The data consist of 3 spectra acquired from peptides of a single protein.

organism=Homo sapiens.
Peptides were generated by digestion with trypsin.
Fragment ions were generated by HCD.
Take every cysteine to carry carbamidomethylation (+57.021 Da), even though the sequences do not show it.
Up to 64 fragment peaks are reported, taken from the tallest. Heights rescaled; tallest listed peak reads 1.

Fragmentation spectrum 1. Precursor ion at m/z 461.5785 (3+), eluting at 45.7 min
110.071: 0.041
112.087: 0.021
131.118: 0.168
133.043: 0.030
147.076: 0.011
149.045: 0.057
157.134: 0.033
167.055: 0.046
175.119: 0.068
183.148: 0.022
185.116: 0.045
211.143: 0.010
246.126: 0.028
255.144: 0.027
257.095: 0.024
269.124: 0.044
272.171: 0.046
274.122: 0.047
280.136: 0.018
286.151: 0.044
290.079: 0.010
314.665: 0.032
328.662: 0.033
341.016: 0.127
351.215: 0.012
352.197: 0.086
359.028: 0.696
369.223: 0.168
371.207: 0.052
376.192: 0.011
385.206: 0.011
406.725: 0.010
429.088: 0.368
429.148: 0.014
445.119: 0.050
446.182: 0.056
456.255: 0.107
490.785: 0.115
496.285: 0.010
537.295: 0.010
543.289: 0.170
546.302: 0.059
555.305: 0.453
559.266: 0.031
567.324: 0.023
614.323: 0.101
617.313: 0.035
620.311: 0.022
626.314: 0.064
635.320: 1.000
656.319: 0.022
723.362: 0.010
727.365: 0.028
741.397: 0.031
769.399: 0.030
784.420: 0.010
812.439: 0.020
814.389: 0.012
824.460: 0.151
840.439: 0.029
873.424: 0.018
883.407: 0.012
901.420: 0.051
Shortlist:
#1 LCERPLASSPPR | 99%
Marked peaks: 112.087 = imm. R-NH3, 133.043 = imm. C(cam), 175.119 = y1, 183.148 = PL-CO internal, 185.116 = y3^2, 211.143 = PL internal, 246.126 = a2, 255.144 = y2-NH3, 272.171 = y2, 274.122 = b2, 280.136 = b4^2, 286.151 = ER internal, 290.079 = CE internal, 328.662 = b5^2, 351.215 = y3-H2O, 352.197 = y3-NH3, 369.223 = y3, 385.206 = b6^2, 446.182 = CER internal, 456.255 = y4, 490.785 = y9^2, 496.285 = ERPL internal, 543.289 = y5, 546.302 = y10-H2O^2, 555.305 = y10^2, 559.266 = b4, 614.323 = y6, 626.314 = y11-H2O^2, 635.320 = y11^2, 656.319 = b5, 769.399 = b6, 812.439 = a7, 824.460 = y8, 840.439 = b7

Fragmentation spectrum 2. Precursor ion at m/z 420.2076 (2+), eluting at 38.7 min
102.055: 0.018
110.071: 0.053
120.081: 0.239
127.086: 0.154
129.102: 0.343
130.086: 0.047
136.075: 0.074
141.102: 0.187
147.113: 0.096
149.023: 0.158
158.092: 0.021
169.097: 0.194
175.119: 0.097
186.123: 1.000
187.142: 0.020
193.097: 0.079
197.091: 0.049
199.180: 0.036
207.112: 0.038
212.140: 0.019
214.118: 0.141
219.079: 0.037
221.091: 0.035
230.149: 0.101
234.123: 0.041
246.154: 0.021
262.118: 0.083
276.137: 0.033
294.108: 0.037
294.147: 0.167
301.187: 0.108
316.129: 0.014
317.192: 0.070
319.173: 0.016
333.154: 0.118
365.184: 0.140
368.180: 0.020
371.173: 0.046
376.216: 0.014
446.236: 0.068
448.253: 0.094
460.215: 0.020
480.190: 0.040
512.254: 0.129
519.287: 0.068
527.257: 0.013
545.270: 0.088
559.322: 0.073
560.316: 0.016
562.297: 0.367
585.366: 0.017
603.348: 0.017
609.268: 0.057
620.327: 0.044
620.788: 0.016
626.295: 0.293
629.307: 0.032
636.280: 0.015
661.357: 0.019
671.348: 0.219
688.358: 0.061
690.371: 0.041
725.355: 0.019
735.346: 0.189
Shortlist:
#1 NVNFAM[Oxidation]K | 99%
Marked peaks: 120.081 = imm. F, 129.102 = y1-H2O, 130.086 = y1-NH3, 147.113 = y1, 186.123 = a2, 197.091 = b2-NH3, 214.118 = b2, 230.149 = y2-CH4SO, 276.137 = y2-H2O, 294.147 = y2, 301.187 = y3-CH4SO, 333.154 = NFA internal, 365.184 = y3, 448.253 = y4-CH4SO, 480.190 = NFAM[Oxidation] internal, 512.254 = y4, 562.297 = y5-CH4SO, 609.268 = y5-NH3, 626.295 = y5

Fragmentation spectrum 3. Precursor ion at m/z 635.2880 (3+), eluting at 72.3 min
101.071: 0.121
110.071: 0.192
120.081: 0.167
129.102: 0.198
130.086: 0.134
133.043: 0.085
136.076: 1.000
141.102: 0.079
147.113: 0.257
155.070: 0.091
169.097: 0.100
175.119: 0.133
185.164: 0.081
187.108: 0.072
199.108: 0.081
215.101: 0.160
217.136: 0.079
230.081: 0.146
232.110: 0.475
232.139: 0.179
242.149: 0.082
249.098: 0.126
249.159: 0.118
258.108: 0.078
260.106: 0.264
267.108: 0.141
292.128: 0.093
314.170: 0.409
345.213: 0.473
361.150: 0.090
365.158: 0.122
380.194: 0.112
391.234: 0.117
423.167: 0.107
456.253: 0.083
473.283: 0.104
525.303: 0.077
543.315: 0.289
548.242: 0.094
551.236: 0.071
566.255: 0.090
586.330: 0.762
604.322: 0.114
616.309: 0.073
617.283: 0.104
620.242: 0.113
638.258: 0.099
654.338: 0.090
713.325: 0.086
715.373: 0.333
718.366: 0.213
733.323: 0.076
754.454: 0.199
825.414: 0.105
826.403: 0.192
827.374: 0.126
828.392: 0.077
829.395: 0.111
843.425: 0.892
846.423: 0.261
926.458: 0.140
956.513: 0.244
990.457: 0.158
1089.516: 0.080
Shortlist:
#1 CVYQSLYM[Oxidation]GNEPTPTK | 99%
Marked peaks: 101.071 = imm. Q, 129.102 = y1-H2O, 130.086 = y1-NH3, 133.043 = a1, 136.076 = imm. Y, 147.113 = y1, 199.108 = PT internal, 232.110 = a2, 260.106 = b2, 292.128 = YQ internal, 345.213 = y3, 423.167 = b3, 525.303 = y5-H2O, 543.315 = y5, 551.236 = b4, 620.242 = b5-H2O, 638.258 = b5, 654.338 = y6-H2O, 733.323 = b6-H2O, 825.414 = y8-H2O, 826.403 = y8-NH3, 843.425 = y8, 926.458 = y9-CH4SO, 990.457 = y9, 1089.516 = y10-CH4SO

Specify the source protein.
A-kinase anchor protein 3 (AKAP3, O75969).

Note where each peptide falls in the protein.
CVYQSLYMGNEPTPTK (154-169), NVNFAMK (419-425), LCERPLASSPPR (628-639).

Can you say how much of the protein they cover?
Residue count: 35 covered of 853 total (4%).